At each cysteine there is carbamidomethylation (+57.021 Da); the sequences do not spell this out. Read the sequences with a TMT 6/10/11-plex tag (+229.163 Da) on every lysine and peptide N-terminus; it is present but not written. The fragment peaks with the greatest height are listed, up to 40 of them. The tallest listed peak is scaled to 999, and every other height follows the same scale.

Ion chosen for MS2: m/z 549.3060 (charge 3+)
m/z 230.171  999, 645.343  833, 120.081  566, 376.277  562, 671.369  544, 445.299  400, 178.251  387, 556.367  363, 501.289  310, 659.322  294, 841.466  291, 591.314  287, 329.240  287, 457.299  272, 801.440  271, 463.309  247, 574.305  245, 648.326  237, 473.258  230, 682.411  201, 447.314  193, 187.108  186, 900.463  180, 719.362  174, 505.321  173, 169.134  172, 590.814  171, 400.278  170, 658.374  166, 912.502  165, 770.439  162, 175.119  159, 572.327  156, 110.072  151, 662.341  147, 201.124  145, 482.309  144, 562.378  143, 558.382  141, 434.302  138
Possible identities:
#1 SVGQGVELTEELR	low, 60%
Precursor neutral mass: 1644.896 Da
Peak annotations: 230.17 = tag ion, 445.30 = a3, 658.37 = b5, 175.12 = y1

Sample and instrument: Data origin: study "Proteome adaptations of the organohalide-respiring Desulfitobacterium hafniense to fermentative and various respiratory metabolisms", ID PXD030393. The sample is from Desulfitobacterium hafniense DCB-2. The sample: strain: DCB-2; material: cells; extract: OFF-Gel peptide fraction; fraction: 01. Enzyme used for proteolysis: trypsin. Which instrument and fragmentation? Orbitrap Fusion Lumos and HCD.